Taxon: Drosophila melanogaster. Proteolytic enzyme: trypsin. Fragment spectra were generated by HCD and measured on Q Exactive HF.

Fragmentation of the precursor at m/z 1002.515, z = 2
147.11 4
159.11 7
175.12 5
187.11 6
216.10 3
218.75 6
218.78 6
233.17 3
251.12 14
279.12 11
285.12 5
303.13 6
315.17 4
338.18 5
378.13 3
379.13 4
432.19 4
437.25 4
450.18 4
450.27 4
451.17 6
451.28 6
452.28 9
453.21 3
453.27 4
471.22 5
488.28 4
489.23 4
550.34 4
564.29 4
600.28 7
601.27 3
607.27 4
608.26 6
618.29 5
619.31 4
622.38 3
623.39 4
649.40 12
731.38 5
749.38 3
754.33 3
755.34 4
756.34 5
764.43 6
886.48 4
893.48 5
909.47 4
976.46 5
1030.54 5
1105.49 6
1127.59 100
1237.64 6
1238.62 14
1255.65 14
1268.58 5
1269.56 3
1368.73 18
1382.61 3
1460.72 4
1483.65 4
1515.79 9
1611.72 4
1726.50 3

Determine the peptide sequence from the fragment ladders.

The precursor has m/z 1002.515 and charge 2+, which gives a neutral mass of 2003.015 Da.

y series from the C-terminal end, starting value H2O + H+ (19.018):
y1 175.12: +156.10 = R
y2 338.18: +163.06 = Y
y3 437.25: +99.07 = V
y4 550.34: +113.09 = L/I
y5 649.40: +99.06 = V
y6 764.43: +115.03 = D
y7 893.48: +129.05 = E
y8 1030.54: +137.06 = H
y9 1127.59: +97.05 = P
y10 1255.65: +128.06 = Q
y11 1368.73: +113.08 = L/I
y12 1515.79: +147.06 = F
MH+ minus the last y ion: 488.23 = residues left unassigned

b series | from N-terminus | start H+ (1.007):
b2 187.11: +186.10 = maybe S + V; order not shown
b 489.23: +302.12 = residues left unassigned
b 749.38: +260.15 = maybe F + L/I; order not shown

These singly charged ions give only part of the sequence: (186.10 Da)(302.12 Da)FLQPHEDVLVYR. I and L are not distinguished.

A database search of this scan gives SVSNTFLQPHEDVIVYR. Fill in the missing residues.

SV accounts for the 186.10 gap (calc. 186.100).
SNT accounts for the 302.12 gap (calc. 302.123).
Its calculated mass is 2003.011 Da, and the precursor gives 2003.015.

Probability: 0.99
Ions assigned: 1127.59 [y9], 1368.73 [y11], 1238.62 [y10-NH3], 1255.65 [y10], 649.40 [y5], 1515.79 [y12], 159.11 [a2], 764.43 [y6], 1237.64 [y10-H2O], 303.13 [internal SNT], 187.11 [b2], 618.29 [b6-H2O], 1030.54 [y8], 893.48 [y7], 338.18 [y2], 285.12 [internal SNT-H2O], 471.22 [b5-H2O], 731.38 [b7-H2O], 175.12 [y1], 550.34 [y4], 437.25 [y3], 619.31 [y10-H2O(2+)], 909.47 [y15(2+)], 564.29 [y9(2+)], 489.23 [b5], 749.38 [b7], 216.10 [internal NT]